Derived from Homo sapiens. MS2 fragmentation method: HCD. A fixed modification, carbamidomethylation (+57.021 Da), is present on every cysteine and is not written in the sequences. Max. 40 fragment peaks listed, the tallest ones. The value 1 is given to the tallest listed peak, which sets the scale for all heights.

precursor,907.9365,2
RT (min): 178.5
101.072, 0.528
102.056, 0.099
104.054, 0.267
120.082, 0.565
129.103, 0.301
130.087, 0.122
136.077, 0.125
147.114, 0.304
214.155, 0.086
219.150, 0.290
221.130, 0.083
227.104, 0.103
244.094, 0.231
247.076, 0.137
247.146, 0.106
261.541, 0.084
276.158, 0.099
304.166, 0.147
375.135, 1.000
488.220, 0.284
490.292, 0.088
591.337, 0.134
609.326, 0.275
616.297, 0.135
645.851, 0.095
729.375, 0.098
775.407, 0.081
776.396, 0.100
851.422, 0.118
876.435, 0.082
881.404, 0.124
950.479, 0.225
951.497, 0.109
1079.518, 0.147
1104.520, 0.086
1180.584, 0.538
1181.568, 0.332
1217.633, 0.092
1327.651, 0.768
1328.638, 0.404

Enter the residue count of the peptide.
The peptide is 15 residues long.

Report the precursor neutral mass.
It is 1813.858 Da, since (m/z − 1.00728) × 2 gives that value.

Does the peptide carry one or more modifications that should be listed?
No reportable modification.

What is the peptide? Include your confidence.
1. MDQIFTEVEMTTLEK [99%]

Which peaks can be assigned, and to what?
b3 375.135, y11 1327.651, Imm-F 120.082, y10 1180.584, Imm-Q 101.072, y1 147.114, y1-H2O 129.103, b4 488.220, Imm-M 104.054, int DQ 244.094, b2 247.076, y5 591.337, y1-NH3 130.087, y7 851.422, y13-NH3(2+) 776.396, Imm-E 102.056, y2 276.158, y4 490.292

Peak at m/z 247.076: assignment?
m/z: 247.076 | Ion: b2 | Description: the first 2 residues (MD), charge 1+

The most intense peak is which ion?
The ion at m/z 375.135 is b3, corresponding to the first 3 residues (MDQ), charge 1+.

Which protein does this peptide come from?
Hypoxia up-regulated protein 1 (HYOU1, Q9Y4L1), residues 845 to 859.

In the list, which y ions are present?
y1, y2, y4, y5, y7, y10 and y11.